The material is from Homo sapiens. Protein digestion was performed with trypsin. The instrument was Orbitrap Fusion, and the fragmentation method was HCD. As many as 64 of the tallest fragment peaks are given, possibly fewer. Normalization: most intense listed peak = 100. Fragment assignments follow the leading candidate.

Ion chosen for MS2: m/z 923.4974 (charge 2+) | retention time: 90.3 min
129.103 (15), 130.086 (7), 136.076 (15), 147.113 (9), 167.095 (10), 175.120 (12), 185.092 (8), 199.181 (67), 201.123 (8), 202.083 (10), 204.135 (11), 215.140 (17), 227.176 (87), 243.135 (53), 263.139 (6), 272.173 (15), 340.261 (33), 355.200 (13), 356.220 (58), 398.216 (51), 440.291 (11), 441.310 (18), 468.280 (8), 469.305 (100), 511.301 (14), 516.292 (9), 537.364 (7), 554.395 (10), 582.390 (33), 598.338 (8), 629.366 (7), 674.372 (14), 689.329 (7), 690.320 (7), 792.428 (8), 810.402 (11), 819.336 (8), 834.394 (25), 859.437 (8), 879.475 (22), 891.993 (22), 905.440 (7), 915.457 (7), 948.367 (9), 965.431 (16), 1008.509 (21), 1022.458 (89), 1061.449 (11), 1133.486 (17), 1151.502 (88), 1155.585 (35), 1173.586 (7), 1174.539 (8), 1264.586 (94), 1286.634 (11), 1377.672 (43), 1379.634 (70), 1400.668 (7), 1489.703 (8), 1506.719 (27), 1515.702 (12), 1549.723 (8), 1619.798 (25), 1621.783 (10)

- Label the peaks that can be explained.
  147.11 = y1 +K, 204.14 = y2 +G, 398.22 = y3 +H[Carbamidomethyl], 511.30 = y4 +L, 834.39 = y6 +C[Carbamidomethyl]Y, 965.43 = y7 +M, 1022.46 = y8 +G, 1151.50 = y9 +E, 1264.59 = y10 +I, 1377.67 = y11 +I, 1506.72 = y12 +E, 1619.80 = y13 +L, 810.40 = y13 2+, 227.18 = b2 +II, 340.26 = b3 +L, 469.31 = b4 +E, 582.39 = b5 +I, 129.10 = y1-H2O, 130.09 = y1-NH3, 1133.49 = y9-H2O, 199.18 = a2, 441.31 = a4, 554.40 = a5, 215.14 = int(LE-CO), 243.14 = int(LE), 356.22 = int(ILE), 136.08 = Imm-Y

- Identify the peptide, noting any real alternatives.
  IILEIIEGMC[Carbamidomethyl]YLH[Carbamidomethyl]GK
Reliability: 90%
Competing matches: n/a

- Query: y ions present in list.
  y1, y2, y3, y4, y6, y7, y8, y9, y10, y11, y12 and y13.